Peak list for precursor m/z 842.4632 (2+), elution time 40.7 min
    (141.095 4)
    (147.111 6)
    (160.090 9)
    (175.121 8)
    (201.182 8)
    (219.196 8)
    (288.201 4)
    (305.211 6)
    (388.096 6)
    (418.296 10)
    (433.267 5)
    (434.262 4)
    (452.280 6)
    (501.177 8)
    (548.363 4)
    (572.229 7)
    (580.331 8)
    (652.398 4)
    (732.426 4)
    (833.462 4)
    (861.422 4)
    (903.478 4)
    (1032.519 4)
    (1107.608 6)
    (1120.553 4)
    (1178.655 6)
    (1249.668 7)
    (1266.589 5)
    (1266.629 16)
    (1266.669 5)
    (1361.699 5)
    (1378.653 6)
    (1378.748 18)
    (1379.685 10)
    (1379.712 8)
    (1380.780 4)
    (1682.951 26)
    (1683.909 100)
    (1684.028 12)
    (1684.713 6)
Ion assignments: 175.121 is y_1; 288.201 is y_2; 305.211 is tag ion; 418.296 is b_1; 652.398 is b_3; 833.462 is parent-H2O++; 903.478 is y_8; 1032.519 is y_9; 1266.629 is y_11; 1379.712 is b_10-NH3; 1683.909 is parent
Peptide: [+304.2054]-LFSESEASQILR
Conf.: good, 90%
Close rivals: none
Mods: an iTRAQ 8-plex tag on the N-terminus | Elemental formula: C67[13C]7H122N19[15N]O24 | Theoretical neutral mass: 1682.9146 Da | Explained intensity: 44% | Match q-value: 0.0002 | Organism: Mus musculus | Precursor neutral mass: 1682.912 Da | Order taken from the database: F2-S3, S5-I10

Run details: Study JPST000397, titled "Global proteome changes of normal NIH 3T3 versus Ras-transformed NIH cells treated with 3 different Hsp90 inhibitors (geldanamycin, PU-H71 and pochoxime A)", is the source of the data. Sample source (organism): Mus musculus. Cell pellets after 24 h inhibitor or DMSO treatment; tryptic digestion, iTRAQ 8-plex labelling, peptide fractionation, LC-MS/MS on TripleTOF 5600, quantification with ProteinPilot. Recorded for this sample: material: cultured fibroblast cells; time: 24 h treatment; medium: DMEM with 10% fetal bovine serum; mixed in run: normal NIH-3T3 and Ras-transformed NIH-3T3 cells treated with vehicle (DMSO), geldanamycin, PU-H71 or pochoxime A. The enzyme used for digestion was trypsin. Instrument: TripleTOF 5600.